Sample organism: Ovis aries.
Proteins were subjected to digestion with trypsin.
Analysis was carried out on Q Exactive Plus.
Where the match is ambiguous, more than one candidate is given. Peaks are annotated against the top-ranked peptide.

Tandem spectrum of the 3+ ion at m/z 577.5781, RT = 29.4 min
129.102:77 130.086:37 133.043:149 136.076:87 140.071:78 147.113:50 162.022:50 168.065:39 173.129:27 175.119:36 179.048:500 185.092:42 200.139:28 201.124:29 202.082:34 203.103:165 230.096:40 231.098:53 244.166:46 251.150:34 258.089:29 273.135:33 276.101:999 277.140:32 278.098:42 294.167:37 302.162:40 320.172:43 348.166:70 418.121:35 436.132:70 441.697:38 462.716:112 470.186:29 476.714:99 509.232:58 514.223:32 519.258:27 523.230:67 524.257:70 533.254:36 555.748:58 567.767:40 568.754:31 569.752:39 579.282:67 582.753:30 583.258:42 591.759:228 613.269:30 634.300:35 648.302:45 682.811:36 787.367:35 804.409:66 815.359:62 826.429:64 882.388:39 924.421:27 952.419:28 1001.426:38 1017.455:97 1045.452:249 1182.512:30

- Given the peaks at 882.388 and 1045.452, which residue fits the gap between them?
  The separation is 163.064, consistent with tyrosine (Y) at residue mass 163.063.

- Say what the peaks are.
  179.048,y1 +C(cam)
276.101,y2 +P
436.132,y3 +C(cam)
231.098,b2 +TE
524.257,b4 +HR
882.388,b7 +PC(cam)T
441.697,b7++
1045.452,b8 +Y
523.230,b8++
1182.512,b9 +H
591.759,b9++
648.302,b10++ +L
258.089,y2-H2O
418.121,y3-H2O
514.223,b8-H2O++
582.753,b9-H2O++
203.103,a2
1017.455,a8
251.150,int. HL
294.167,int. HR
133.043,imm(C(cam))
136.076,imm(Y)
583.258,b9-H2O++ isotope

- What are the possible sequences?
  TEHRPC(cam)TYHLC(cam)PC(cam)
Posterior probability: 99%
Close rivals: n/a

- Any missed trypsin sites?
  Zero missed sites.

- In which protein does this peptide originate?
  Putative WW-binding domain-containing protein (JEQ12_000823, A0A836AP73), residues 242 to 254; number of other genes with the same peptide: 1.

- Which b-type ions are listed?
  b2, b4, b7, b8, b9 and b10.